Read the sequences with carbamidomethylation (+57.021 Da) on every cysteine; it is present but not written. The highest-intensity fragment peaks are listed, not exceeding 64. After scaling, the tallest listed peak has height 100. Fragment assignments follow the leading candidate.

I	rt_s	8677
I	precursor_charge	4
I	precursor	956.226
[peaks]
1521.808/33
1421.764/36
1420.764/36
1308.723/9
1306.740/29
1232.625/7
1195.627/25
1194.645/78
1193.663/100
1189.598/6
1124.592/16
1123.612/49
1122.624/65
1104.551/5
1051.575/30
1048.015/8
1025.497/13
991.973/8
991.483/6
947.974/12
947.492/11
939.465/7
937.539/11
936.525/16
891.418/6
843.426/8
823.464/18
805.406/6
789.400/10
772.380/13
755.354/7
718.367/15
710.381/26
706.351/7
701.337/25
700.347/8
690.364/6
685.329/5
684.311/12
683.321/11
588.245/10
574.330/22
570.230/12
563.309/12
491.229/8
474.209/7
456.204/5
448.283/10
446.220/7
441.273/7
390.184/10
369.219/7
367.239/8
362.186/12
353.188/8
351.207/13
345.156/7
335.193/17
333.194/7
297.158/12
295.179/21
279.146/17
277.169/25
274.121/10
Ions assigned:
mz,ion
690.364,y6
891.418,y15++
947.974,y16++ +L
991.483,y17++ +S
1048.015,y18++ +L
1104.551,y19++ +L
1232.625,y22++ +GAQ
274.121,b2 +SW
700.347,b6
683.321,b6-NH3
Top hit: SWVQAQGACQELGAQLLSLASYEEEHFVANMLNK (uncertain, 60%)
Neutral mass: 3820.875 Da

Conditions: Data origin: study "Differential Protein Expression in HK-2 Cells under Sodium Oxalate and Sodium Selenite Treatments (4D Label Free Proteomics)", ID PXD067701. Sample origin: Homo sapiens. Sample conditions: strain: HK-2; material: cells. Cleaved with trypsin. Recorded with HCD fragmentation (instrument: Q Exactive).